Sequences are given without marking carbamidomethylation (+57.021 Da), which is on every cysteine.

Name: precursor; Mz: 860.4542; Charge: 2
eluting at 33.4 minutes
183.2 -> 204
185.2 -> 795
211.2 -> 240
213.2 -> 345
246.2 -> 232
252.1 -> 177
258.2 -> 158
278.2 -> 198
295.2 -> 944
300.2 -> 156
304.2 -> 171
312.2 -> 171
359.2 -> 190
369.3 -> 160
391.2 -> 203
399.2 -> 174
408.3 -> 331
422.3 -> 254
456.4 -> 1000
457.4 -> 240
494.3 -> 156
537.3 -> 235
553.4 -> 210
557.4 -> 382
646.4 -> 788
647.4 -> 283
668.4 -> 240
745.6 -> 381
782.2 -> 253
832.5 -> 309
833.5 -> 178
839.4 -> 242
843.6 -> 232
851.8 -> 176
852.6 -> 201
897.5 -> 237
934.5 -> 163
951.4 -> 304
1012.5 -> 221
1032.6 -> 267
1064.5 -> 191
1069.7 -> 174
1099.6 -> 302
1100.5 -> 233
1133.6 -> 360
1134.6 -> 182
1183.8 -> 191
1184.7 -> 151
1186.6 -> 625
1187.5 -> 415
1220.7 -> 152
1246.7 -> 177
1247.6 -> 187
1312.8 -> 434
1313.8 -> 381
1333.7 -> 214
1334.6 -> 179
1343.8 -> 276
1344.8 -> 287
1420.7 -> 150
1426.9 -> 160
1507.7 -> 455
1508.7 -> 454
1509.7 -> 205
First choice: [Carbamyl]-NHIENGQDIVTPLVK
P(correct): 65%
Observed mass: 1718.894 Da
Ion assignments:
456.4,y4
295.2,b2
1312.8,y12
557.4,y5
1313.8,y12 isotope
408.3,b3
951.4,b8
1344.8,b12-NH3
1343.8,b12-H2O
782.2,y14^2
457.4,y4 isotope
537.3,b4
246.2,y2
1012.5,y9
1333.7,a12
391.2,b3-NH3
278.2,b2-NH3
1183.8,y11
1064.5,b9
359.2,y3
1247.6,b11-NH3
1246.7,b11-H2O
851.8,precursor-H2O^2
1069.7,y10
934.5,b8-NH3
1184.7,y11 isotope

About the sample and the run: Conditions of this sample: organism: enrichment culture (Acetobacterium wieringae and Comamonas sp.); material: cells; medium: H2/bicarbonate minimal medium; treatment: isoprene; time: 10 days. The protein sample was treated with trypsin for digestion. These are HCD spectra acquired on Orbitrap Fusion Lumos. The fragment scans are low resolution (about ±0.5 m/z).